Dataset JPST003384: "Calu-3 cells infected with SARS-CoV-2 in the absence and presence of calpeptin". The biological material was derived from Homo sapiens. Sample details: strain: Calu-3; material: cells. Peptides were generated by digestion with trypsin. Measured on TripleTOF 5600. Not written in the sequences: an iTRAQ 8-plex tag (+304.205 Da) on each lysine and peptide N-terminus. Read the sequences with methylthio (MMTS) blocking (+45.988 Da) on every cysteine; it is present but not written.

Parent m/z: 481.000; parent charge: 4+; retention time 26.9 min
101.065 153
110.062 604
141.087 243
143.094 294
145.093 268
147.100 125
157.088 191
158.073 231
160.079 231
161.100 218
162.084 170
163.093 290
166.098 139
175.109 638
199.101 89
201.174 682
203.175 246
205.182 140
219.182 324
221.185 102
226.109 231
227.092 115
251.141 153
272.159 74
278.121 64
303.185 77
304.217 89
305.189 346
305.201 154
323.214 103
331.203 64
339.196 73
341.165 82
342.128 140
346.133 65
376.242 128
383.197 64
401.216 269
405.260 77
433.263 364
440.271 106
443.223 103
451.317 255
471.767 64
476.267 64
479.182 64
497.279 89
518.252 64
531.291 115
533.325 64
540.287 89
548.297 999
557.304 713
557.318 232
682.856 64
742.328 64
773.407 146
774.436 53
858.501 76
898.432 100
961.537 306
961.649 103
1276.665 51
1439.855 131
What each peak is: b2 548.297, b1 433.263, y4 557.318, b4 773.407, y7 898.432, y4-NH3 540.287, y8^2+ 518.252
Best candidate: QDPQLHPEDPERR
Estimated confidence: very strong
Next best: none in contention
Theoretical neutral mass: 1919.9756 Da; Explained intensity: 16%; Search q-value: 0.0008; Precursor neutral mass: 1919.971 Da